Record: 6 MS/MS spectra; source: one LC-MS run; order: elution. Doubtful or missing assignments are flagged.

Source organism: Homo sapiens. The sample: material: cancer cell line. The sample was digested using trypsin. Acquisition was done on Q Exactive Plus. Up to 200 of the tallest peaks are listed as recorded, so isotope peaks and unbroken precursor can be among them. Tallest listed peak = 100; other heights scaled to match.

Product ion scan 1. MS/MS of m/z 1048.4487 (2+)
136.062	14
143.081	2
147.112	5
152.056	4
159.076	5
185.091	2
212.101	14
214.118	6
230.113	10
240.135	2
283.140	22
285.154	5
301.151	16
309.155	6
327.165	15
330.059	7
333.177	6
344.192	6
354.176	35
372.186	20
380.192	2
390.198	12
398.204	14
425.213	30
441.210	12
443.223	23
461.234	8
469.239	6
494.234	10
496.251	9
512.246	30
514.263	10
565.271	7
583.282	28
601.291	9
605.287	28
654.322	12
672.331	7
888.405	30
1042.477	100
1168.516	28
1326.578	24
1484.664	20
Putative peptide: AASAAAASAASGS[Phospho]PGPGEGSAGGEK - 90%; alternatively AASAAAASAAS[Phospho]GSPGPGEGSAGGEK - 5%
Monoisotopic mass: 2094.8855 Da
Precursor mass error: -1.3 ppm
Matched intensity: 81%
Cleavages seen: 15 of 24
Matched peaks, taking the likeliest candidate: 147.112 y1, 333.177 y3, 390.198 y4, 461.234 y5, 605.287 y7, 888.405 y10, 1042.477 y12, 143.081 b2, 230.113 b3, 301.151 b4, 372.186 b5, 443.223 b6, 514.263 b7, 601.291 b8, 672.331 b9, 1168.516 y14-H3PO4, 1326.578 y16-H3PO4, 1484.664 y18-H3PO4, 212.101 b3-H2O, 283.140 b4-H2O, 354.176 b5-H2O, 425.213 b6-H2O, 496.251 b7-H2O, 583.282 b8-H2O, 654.322 b9-H2O, 344.192 a5, 159.076 AS internal, 214.118 AAA internal, 285.154 AAAA internal, 309.155 PGPG internal

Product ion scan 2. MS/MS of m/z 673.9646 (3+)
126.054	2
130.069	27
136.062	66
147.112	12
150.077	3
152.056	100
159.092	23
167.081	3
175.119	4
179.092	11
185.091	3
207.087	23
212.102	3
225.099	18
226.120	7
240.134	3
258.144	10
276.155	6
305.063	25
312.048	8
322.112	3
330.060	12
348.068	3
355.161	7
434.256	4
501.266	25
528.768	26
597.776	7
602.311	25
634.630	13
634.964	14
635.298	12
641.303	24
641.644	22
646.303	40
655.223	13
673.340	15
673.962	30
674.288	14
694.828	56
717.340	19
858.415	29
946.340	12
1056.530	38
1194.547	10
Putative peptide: HS[Phospho]PSTTWSPNKDTPQEK - 80%; alternatively another sequence or form - 20%
Matched peaks: 147.112 y1, 276.155 y2, 501.266 y4, 602.311 y5, 717.340 y6, 1056.530 y9, 528.768 y9++, 858.415 y15++, 305.063 b2, 258.144 y2-H2O, 130.069 y2-NH3++, 207.087 b2-H3PO4, 946.340 b8-H2O, 641.303 precursor-H3PO4+++, 673.962 precursor+++, 167.081 PS-H2O internal, 185.091 PS internal, 212.102 PN internal, 226.120 PQ internal, 355.161 PQE internal, 159.092 imm(W)

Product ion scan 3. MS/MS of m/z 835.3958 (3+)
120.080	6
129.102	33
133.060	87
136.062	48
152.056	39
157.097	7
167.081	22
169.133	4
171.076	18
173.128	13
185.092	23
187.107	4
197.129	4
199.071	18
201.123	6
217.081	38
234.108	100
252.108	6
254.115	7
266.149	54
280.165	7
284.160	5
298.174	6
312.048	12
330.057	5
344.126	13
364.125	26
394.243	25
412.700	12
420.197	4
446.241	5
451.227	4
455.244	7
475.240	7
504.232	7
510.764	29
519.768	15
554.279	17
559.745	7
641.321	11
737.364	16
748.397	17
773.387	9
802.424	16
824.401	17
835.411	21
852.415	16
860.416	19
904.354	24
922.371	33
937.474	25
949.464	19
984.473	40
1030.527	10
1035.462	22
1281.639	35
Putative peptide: S[Phospho]PVKPMDSITSPSIAELHNSVTN - 99%
Monoisotopic mass: 2503.1666 Da
Precursor mass error: -0.4 ppm
Matched intensity: 64%
Cleavages seen: 7 of 22
Matched peaks: 133.060 y1, 234.108 y2, 984.473 y9, 1281.639 y12, 641.321 y12++, 364.125 b3, 922.371 b8, 1035.462 b9, 217.081 y2-NH3, 167.081 b2-H3PO4, 266.149 b3-H3PO4, 394.243 b4-H3PO4, 737.364 b7-H3PO4, 824.401 b8-H3PO4, 904.354 b8-H2O, 412.700 b8-H3PO4++, 937.474 b9-H3PO4, 519.768 b10-H3PO4++, 559.745 b10-H2O++, 157.097 SP-CO internal, 169.133 PV-CO internal, 173.128 SI-CO internal, 185.092 SP internal, 187.107 SV internal, 197.129 PV internal, 201.123 SI internal, 252.108 HN internal, 280.165 PSI-H2O internal, 298.174 PSI internal, 344.126 PMD internal, 451.227 AELH internal

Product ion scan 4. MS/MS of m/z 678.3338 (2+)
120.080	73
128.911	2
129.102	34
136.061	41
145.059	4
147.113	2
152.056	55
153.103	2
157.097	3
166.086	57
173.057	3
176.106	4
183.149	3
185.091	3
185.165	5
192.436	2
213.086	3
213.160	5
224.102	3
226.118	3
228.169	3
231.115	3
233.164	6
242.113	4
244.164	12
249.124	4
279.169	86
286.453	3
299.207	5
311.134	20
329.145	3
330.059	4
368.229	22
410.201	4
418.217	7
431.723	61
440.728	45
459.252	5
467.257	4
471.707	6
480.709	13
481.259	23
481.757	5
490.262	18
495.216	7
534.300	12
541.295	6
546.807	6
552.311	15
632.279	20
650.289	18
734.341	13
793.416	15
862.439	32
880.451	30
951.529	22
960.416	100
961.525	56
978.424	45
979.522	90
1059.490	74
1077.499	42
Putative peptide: KVAS[Phospho]PSPSGSVLF - 55%; alternatively KVASPS[Phospho]PSGSVLF - 45%
Matched peaks, taking the likeliest candidate: 166.086 y1, 279.169 y2, 793.416 y8, 228.169 b2, 299.207 b3, 650.289 b6, 978.424 b10, 1077.499 b11, 368.229 b4-H3PO4, 552.311 b6-H3PO4, 632.279 b6-H2O, 880.451 b10-H3PO4, 960.416 b10-H2O, 440.728 b10-H3PO4++, 480.709 b10-H2O++, 979.522 b11-H3PO4, 1059.490 b11-H2O, 490.262 b11-H3PO4++, 546.807 b12-H3PO4++, 145.059 SG internal, 157.097 PS-CO internal, 185.091 PS internal, 185.165 VL-CO internal, 213.160 VL internal, 224.102 PSG-H2O internal, 242.113 PSG internal, 329.145 SPSG internal, 541.295 PSGSVL internal, 120.080 imm(F)

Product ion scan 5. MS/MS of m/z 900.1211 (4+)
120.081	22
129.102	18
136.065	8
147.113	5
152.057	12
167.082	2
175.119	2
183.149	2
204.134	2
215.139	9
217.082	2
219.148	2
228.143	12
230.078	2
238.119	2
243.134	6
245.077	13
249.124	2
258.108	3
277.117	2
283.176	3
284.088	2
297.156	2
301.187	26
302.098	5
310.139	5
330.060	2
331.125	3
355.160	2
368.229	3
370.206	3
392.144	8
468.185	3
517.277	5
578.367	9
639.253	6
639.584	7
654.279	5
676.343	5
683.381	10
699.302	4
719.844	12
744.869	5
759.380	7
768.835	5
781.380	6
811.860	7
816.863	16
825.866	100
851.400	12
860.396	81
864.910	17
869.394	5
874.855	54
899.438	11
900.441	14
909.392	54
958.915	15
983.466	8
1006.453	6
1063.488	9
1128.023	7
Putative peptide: VKAS[Phospho]PITNDGEDEFVPS[Phospho]DGLDKDEYTFS[Phospho]PGK - 85%; alternatively another sequence or form - 15%
Monoisotopic mass: 3596.4562 Da
Precursor mass error: -0.3 ppm
Matched intensity: 36%
Cleavages seen: 10 of 30
Matched peaks: 147.113 y1, 204.134 y2, 301.187 y3, 468.185 y4, 768.835 y13++, 639.253 y16+++, 676.343 b6, 1006.453 b9, 1063.488 b10, 654.279 b12++, 129.102 y1-H2O, 283.176 y3-H2O, 370.206 y4-H3PO4, 517.277 y5-H3PO4, 719.844 y13-H3PO4++, 909.392 y16-H3PO4++, 958.915 y17-H3PO4++, 368.229 b4-H3PO4, 578.367 b6-H3PO4, 759.380 b7-H2O, 284.088 DGE-H2O internal, 302.098 DGE internal, 331.125 TND internal, 392.144 DEF internal, 120.081 imm(F), 639.584 y16+++ isotope

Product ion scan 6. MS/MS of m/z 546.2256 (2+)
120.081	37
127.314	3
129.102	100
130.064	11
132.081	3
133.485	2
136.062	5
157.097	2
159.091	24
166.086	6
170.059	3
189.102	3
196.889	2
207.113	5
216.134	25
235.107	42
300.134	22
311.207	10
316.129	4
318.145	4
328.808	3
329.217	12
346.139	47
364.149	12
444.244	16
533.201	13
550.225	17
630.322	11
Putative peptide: SKLDWES[Phospho]F - 99%
Monoisotopic mass: 1090.4372 Da
Precursor mass error: -0.5 ppm
Matched intensity: 48%
Cleavages seen: 5 of 7
Matched peaks: 166.086 y1, 216.134 b2, 329.217 b3, 444.244 b4, 630.322 b5, 235.107 y2-H3PO4, 364.149 y3-H3PO4, 550.225 y4-H3PO4, 311.207 b3-H2O, 316.129 WE internal, 120.081 imm(F), 159.091 imm(W)